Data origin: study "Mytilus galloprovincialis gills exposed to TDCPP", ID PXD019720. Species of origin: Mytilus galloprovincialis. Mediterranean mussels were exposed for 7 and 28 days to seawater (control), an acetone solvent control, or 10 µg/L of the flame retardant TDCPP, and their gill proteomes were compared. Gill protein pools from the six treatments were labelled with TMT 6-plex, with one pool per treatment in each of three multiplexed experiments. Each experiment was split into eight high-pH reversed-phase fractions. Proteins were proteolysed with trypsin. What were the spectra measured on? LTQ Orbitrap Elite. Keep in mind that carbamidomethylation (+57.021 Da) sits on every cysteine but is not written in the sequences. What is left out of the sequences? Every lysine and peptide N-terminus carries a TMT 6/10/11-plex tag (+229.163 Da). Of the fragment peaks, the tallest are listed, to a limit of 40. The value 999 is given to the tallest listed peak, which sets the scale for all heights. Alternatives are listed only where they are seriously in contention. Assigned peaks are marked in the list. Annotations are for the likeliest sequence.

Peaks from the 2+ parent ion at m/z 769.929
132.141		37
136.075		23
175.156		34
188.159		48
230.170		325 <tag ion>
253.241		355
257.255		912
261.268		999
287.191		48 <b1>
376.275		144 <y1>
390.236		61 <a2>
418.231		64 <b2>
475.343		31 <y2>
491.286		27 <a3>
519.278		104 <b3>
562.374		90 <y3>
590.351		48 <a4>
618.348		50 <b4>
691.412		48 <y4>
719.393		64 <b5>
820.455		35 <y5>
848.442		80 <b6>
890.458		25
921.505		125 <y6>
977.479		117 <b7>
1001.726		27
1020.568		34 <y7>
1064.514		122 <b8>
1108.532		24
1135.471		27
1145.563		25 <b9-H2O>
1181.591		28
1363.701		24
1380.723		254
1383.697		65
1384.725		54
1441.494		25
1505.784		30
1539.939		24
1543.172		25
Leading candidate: GMTVTEESVK
Posterior probability: 0.99
Molecular formula: C60[13C]8H117N13[15N]2O22S; Calculated monoisotopic mass: 1537.8427 Da; Cleavages seen: 9 of 9; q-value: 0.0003; Neutral mass: 1537.843 Da; Residues whose order the peaks leave open: none